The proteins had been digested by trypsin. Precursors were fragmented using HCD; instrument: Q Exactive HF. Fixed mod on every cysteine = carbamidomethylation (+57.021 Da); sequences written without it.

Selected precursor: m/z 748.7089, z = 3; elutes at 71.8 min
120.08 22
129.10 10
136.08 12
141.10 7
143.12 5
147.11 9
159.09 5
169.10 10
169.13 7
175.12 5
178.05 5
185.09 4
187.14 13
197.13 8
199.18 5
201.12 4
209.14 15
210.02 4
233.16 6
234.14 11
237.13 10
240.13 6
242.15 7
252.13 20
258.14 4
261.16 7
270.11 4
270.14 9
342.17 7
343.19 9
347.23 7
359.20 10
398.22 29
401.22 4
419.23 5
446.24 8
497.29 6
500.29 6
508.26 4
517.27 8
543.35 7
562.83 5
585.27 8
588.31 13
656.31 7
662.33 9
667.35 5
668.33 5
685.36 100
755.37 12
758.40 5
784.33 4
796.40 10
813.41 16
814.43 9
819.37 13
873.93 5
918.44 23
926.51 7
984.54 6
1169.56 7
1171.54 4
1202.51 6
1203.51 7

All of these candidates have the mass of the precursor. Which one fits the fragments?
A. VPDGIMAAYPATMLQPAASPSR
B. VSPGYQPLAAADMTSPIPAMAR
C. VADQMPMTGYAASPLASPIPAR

Answer: A
Match counts for b and y ions: 12 for A, 1 for B and 1 for C.

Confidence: 0.99
Annotated peaks: 136.08 is immonium Y; 141.10 is int. PA-CO; 169.10 is int. PA; 169.13 is a2; 175.12 is y1; 185.09 is int. SP; 197.13 is b2; 240.13 is int. PAA; 242.15 is int. LQ; 252.13 is int. PAT-H2O; 270.11 is int. PDG; 270.14 is int. PAT; 342.17 is y3-NH3; 343.19 is y7++; 359.20 is y3; 398.22 is y8-H2O++; 446.24 is y4; 517.27 is y5; 585.27 is int. PDGIMA; 588.31 is y6; 667.35 is y7-H2O; 668.33 is y7-NH3; 685.36 is y7; 755.37 is b8; 796.40 is y8-NH3; 813.41 is y8; 918.44 is b9; 926.51 is y9; 1169.56 is b12-H2O